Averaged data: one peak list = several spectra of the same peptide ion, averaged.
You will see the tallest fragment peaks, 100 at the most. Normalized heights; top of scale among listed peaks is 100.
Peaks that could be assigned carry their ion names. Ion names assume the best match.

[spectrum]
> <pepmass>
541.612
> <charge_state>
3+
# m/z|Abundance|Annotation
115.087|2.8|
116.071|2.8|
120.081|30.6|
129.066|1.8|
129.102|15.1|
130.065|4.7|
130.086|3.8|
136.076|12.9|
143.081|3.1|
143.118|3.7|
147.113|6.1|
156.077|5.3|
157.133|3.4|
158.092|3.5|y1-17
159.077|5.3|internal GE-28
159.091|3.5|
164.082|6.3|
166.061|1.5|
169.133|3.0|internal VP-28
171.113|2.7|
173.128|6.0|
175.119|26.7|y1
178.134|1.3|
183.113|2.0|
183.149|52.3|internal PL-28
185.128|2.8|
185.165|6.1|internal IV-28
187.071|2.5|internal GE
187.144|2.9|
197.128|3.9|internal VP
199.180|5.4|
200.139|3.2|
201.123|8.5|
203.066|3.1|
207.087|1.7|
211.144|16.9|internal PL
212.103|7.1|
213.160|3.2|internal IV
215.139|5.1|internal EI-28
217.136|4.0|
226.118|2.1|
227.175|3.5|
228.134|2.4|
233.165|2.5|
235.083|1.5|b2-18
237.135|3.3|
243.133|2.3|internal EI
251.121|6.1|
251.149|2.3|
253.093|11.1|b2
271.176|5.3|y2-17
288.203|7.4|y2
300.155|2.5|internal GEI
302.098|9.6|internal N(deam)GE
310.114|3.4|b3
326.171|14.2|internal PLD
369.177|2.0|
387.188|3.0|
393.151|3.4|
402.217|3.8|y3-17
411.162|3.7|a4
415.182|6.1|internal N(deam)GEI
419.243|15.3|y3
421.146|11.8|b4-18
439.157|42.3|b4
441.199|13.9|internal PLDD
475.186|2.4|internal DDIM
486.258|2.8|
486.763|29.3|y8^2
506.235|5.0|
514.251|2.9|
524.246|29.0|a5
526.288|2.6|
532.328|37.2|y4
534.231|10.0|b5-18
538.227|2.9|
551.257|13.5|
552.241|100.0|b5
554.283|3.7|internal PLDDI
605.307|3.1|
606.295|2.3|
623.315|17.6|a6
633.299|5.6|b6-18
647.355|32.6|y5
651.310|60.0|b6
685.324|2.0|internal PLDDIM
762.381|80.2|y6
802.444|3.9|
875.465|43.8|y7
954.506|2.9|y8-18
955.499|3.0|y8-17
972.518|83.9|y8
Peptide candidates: {"HN(deam)GEIVPLDDIMLR": "99%"}
Modifications: deamidation on N2
Chemical formula: C70H115N19O23S
Explained intensity: 78%
From protein: Magnesium-transporting ATPase, P-type 1 (mgtA, P0ABB8)
Organism: Escherichia coli
Residues whose order the peaks leave open: H1-N2

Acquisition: Organism: Escherichia coli. Fragmented by HCD.